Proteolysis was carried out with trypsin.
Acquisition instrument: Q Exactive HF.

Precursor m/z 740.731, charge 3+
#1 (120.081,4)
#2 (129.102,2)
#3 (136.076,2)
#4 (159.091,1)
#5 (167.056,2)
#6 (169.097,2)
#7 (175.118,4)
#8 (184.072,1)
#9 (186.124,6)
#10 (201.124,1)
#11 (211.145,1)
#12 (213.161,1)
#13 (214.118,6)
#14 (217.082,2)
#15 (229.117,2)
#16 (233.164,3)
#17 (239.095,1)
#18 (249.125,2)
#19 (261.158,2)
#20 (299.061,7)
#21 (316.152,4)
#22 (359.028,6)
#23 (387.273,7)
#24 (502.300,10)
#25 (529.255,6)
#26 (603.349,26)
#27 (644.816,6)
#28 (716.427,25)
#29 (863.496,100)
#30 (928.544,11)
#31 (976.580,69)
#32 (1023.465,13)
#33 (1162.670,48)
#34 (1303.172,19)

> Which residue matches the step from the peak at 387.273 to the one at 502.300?
A residue mass of 115.027, that of aspartate (D), matches the observed gap of 115.027.

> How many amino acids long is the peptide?
Peptide length = 20 residues.

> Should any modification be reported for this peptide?
None.

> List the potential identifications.
NVSEVLDDSVSVLFLTDIVR (99%)

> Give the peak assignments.
ion	m/z
F immonium	120.08
y1	175.12
a2	186.12
int(EV-CO)	201.12
int(VL)	213.16
b2	214.12
int(SE)	217.08
int(EV)	229.12
int(LF-CO)	233.16
int(LF)	261.16
int(VSE)	316.15
y3	387.27
y4	502.30
b5	529.26
y5	603.35
y6	716.43
y7	863.50
y8	976.58
y10	1162.67

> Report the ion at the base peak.
The peak at m/z 863.496 is the ion y7, which here means the last 7 residues (FLTDIVR), charge 1+.

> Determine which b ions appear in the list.
b2 and b5.

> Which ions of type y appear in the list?
y1, y3, y4, y5, y6, y7, y8 and y10.